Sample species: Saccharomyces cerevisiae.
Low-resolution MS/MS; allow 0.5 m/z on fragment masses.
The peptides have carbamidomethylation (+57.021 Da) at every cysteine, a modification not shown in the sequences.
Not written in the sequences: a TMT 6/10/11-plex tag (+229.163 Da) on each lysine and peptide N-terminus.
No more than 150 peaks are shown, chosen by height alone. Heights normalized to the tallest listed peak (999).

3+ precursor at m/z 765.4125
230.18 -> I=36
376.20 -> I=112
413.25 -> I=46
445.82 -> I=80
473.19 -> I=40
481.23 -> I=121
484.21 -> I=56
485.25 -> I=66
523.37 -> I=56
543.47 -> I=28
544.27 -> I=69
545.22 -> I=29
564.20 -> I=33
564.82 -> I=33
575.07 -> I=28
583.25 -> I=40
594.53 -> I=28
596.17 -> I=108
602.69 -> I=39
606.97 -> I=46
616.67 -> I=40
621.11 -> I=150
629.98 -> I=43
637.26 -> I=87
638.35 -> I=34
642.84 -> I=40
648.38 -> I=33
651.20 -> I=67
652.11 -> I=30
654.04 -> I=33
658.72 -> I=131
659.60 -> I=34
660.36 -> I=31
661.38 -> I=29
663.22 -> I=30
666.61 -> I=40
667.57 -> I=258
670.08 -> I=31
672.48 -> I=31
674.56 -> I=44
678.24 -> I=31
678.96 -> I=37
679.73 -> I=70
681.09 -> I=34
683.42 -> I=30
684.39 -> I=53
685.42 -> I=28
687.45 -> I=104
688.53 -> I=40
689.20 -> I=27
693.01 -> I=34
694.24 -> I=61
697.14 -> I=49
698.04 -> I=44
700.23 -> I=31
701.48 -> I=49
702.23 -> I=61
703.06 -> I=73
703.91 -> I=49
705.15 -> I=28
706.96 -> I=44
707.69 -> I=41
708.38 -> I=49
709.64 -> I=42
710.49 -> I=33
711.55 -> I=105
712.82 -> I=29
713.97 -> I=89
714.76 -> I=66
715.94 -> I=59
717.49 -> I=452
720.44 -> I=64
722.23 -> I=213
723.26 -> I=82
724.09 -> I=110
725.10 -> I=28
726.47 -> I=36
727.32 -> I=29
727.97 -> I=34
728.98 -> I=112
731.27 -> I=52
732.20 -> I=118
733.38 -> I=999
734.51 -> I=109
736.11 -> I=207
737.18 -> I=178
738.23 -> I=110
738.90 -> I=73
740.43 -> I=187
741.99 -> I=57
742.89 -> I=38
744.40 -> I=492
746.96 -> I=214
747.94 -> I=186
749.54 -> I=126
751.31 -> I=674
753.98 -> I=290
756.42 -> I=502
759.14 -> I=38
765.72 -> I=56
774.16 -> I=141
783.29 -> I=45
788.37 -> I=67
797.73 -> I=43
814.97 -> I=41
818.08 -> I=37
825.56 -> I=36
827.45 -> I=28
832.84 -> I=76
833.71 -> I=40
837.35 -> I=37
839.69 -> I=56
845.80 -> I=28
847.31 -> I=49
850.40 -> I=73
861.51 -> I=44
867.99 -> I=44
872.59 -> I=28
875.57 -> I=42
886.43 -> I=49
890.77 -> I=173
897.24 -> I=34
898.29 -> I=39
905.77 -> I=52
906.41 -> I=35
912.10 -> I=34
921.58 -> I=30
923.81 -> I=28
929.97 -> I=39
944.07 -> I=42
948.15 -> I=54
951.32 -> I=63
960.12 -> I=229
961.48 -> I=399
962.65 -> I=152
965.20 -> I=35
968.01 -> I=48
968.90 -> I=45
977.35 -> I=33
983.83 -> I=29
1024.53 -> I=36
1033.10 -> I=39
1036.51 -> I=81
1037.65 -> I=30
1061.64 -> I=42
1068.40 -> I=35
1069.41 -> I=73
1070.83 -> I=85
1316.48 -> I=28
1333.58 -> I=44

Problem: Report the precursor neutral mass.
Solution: Computed: 2293.216 Da. Method: (m/z − 1.00728) × 3.

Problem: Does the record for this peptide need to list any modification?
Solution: Yes. Present: oxidation on M16.

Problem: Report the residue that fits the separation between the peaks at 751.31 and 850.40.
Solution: The gap comes to 99.09. The residue that fits is valine (V), residue mass 99.07.

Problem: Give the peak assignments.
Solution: 376.20 is y1 +K, 637.26 is y3 +NM(+15.99), 751.31 is y4 +N, 850.40 is y5 +V, 1036.51 is y7 +DA, 1333.58 is y10 +PSI, 667.57 is y10 2+, 485.25 is b3 +LAA, 648.38 is b4 +Y, 445.82 is b6 2+ +NQ, 961.48 is b7 +A, 481.23 is b7 2+, 687.45 is b11 2+, 960.12 is b16 2+, 733.38 is y4-H2O, 744.40 is b5-H2O, 713.97 is b12-H2O 2+, 638.35 is y3 isotope, 734.51 is y4-H2O isotope, 962.65 is b7 isotope, 1037.65 is y7 isotope

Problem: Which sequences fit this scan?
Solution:
  LAAYNQAPSIDAVNNM(+15.99)K: 0.99

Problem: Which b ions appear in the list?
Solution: b3, b4, b6, b7, b11 and b16.